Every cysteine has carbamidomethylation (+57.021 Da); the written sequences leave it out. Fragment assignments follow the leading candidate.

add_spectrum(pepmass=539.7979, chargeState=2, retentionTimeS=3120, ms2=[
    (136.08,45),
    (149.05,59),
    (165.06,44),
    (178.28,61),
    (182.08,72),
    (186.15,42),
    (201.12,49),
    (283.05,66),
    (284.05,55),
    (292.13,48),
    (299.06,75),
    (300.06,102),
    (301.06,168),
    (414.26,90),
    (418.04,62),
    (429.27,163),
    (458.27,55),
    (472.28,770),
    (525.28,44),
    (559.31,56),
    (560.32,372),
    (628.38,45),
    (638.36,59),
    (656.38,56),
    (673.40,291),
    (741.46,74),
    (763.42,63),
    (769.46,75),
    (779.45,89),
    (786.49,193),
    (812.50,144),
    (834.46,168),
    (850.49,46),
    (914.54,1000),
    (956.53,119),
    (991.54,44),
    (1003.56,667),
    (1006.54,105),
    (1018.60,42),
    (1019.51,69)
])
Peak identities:
ion	m/z
y(1)+	182.08
y(6)+	779.45
y(7)+	850.49
z(6)+	763.42
z(7)+	834.46
b(6)+	656.38
b(7)+	769.46
c(5)+	560.32
c(6)+	673.40
c(7)+	786.49
c(8)+	914.54
y(2)-H2O+	292.13
b(5)-H2O+	525.28
b(6)-H2O+	638.36
c(4)-H+	472.28
c(5)-H+	559.31
a(2)+	201.12
a(6)+	628.38
a(7)+	741.46
immonium Y	136.08
ID: EVARSLLQY
ID confidence: very high
Mods: none | Calculated mass: 1077.5819 Da | Intensity explained: 62% | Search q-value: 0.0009 | Neutral mass: 1077.581 Da

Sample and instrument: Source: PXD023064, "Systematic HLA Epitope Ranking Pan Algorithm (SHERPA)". organism=Homo sapiens. Digestion protocol: none (no protease). The instrument in this experiment was Orbitrap Fusion Lumos; ions were fragmented by EThcD.